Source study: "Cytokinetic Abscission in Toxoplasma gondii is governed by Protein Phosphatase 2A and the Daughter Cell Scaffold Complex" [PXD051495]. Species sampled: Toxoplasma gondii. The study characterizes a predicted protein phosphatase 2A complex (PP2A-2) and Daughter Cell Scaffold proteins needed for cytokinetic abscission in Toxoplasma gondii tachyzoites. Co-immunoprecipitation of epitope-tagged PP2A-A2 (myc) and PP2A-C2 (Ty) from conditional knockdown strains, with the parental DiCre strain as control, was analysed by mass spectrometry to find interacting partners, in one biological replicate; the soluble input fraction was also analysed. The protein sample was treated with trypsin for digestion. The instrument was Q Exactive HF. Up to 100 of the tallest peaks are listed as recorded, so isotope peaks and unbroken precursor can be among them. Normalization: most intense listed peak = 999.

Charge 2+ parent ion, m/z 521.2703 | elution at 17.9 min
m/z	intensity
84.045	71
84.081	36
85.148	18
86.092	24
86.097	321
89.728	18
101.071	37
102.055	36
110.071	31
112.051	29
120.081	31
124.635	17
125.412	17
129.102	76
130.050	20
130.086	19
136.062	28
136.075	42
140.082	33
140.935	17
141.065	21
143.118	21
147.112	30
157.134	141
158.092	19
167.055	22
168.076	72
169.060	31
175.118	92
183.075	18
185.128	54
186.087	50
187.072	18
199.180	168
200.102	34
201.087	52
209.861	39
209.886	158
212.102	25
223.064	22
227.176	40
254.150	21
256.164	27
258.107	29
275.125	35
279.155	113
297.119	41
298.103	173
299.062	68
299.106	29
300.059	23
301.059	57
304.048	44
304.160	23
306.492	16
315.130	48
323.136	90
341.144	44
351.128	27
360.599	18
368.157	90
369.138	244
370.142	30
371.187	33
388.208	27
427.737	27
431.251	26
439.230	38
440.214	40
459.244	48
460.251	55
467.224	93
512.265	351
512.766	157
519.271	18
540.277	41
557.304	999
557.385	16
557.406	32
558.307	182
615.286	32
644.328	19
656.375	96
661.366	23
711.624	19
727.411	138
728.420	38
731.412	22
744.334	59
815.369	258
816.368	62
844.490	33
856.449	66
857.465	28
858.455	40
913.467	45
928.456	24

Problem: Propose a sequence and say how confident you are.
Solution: QGEAVPGVER
How sure: 99%

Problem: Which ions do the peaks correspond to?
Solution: [(84.045, "imm. E-H2O"), (101.071, "a1"), (102.055, "imm. E"), (158.092, "a2"), (168.076, "b2-H2O"), (169.060, "b2-NH3"), (175.118, "y1"), (183.075, "int(EA-H2O)"), (186.087, "b2"), (187.072, "int(GE)"), (201.087, "int(EA)"), (254.150, "int(VPG)"), (258.107, "int(GEA)"), (279.155, "y5(2+)"), (297.119, "b3-H2O"), (298.103, "b3-NH3"), (299.106, "b3-NH3 M+1"), (304.160, "y2"), (315.130, "b3"), (368.157, "b4-H2O"), (369.138, "b4-NH3"), (370.142, "b4-NH3 M+1"), (460.251, "y4"), (467.224, "b5-H2O"), (512.265, "parent-H2O(2+)"), (512.766, "parent-H2O(2+) M+1"), (540.277, "y5-NH3"), (557.304, "y5"), (558.307, "y5 M+1"), (656.375, "y6"), (727.411, "y7"), (728.420, "y7 M+1"), (856.449, "y8"), (913.467, "y9")]

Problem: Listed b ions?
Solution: b2 and b3.

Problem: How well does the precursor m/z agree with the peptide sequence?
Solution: That is an error of +0.9 ppm, since the calculated m/z is 521.2698.